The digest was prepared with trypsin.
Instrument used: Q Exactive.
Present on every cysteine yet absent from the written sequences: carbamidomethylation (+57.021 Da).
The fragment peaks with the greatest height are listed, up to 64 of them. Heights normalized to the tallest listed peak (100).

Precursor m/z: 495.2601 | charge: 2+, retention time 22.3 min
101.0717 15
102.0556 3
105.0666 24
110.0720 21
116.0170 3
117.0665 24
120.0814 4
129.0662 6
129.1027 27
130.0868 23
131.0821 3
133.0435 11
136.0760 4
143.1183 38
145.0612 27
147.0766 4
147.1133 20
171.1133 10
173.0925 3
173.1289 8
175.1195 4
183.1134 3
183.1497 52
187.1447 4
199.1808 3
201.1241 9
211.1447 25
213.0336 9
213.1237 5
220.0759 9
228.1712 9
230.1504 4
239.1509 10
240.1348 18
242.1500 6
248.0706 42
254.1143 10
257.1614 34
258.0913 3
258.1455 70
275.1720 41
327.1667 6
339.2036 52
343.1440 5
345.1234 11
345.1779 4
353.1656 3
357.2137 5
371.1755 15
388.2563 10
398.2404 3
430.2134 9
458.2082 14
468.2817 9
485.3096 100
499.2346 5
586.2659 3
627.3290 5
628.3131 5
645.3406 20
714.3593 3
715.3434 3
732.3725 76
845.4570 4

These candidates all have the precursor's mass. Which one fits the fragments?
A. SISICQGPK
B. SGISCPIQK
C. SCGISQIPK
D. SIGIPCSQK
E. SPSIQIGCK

B, SGISCPIQK.

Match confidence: near certain
What each peak is:
- 101.0717: imm(Q)
- 117.0665: a(2)
- 129.1027: y(1)-H2O
- 130.0868: y(1)-NH3
- 133.0435: imm(C(cam))
- 143.1183: int. GI-CO
- 145.0612: b(2)
- 147.1133: y(1)
- 171.1133: int. GI
- 173.1289: int. IS-CO
- 183.1134: int. IS-H2O
- 183.1497: int. PI-CO
- 201.1241: int. IS
- 211.1447: int. PI
- 220.0759: int. SC-CO
- 230.1504: a(3)
- 240.1348: b(3)-H2O
- 242.1500: int. IQ
- 248.0706: int. SC
- 257.1614: y(2)-H2O
- 258.0913: int. CP
- 258.1455: b(3)
- 275.1720: y(2)
- 327.1667: b(4)-H2O
- 339.2036: int. PIQ
- 345.1234: int. SCP
- 345.1779: b(4)
- 371.1755: int. CPI
- 388.2563: y(3)
- 458.2082: int. ISCP
- 468.2817: y(4)-NH3
- 485.3096: y(4)
- 499.2346: int. CPIQ
- 628.3131: y(5)-NH3
- 645.3406: y(5)
- 714.3593: y(6)-H2O
- 715.3434: b(7)
- 732.3725: y(6)
- 845.4570: y(7)